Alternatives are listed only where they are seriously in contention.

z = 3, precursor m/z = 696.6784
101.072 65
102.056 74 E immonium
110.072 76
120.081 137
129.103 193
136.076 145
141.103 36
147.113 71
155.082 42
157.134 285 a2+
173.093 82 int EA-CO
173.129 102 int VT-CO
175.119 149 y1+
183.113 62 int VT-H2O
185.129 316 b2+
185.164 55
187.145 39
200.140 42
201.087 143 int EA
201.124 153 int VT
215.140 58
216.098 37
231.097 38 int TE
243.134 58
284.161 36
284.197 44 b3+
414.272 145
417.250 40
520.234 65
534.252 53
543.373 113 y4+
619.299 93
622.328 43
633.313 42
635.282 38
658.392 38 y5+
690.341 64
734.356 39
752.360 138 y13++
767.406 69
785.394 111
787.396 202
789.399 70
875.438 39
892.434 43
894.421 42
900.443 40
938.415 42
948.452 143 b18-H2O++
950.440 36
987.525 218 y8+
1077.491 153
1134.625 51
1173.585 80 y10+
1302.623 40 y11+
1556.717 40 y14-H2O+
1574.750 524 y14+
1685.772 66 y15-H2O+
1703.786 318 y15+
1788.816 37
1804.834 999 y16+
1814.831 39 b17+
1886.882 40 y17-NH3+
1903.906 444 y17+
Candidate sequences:
* ALVTEANSEADAEEDLRVR	0.99
PTMs: none | Theoretical neutral mass: 2087.0131 Da | Error: +0.1 ppm | Matched intensity: 64% | Bond coverage: 12 of 18 | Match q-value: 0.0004 | Protein match: Uncharacterized protein (TB927.1.5000, Q4GY80) | Organism: Trypanosoma brucei | Measured neutral mass: 2087.013 Da | Stretches of unproven order: A1-L2, N7-S8, A10-D11, A12-E14, L16-R17

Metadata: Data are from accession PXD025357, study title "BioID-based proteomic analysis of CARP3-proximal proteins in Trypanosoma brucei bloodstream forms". The sample analysed here came from Trypanosoma brucei. BioID streptavidin enrichment; short SDS-PAGE single band, reduction, alkylation, in-gel trypsin digest; nanoLC C18 108 min gradient on Q Exactive, positive mode, top-12 data-dependent HCD. Experimental condition: material: cells; time: bloodstream form. Digestion protease: trypsin. MS/MS acquired on Q Exactive. Charge deconvolution was applied to those fragments whose charge was readable.